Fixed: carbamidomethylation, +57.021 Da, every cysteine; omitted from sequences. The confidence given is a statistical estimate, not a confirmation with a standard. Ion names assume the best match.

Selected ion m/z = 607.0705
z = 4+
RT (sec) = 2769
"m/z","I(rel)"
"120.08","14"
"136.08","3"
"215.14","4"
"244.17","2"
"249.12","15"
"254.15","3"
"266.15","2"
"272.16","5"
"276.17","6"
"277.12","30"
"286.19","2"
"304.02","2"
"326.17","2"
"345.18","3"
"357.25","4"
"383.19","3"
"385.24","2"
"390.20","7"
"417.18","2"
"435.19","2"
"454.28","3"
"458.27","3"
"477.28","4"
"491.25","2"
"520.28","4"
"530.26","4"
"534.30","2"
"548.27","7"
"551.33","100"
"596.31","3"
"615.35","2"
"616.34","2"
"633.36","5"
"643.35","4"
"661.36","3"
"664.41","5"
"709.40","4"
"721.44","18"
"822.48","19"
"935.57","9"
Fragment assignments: 596.31 (b5) | 709.40 (b6 +L) | 822.48 (b7 +I) | 286.19 (y2-NH3) | 120.08 (Imm-F) | 136.08 (Imm-Y)
Possible sequences: {"LRNPDLIQAGYYSFGLANEKR": "about even"}
Precursor neutral mass: 2424.253 Da

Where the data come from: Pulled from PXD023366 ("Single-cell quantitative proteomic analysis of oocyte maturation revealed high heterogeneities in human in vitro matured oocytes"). Sample from Homo sapiens. Proteins were subjected to digestion with trypsin. Tandem mass spectra were obtained on Q Exactive HF by means of HCD fragmentation.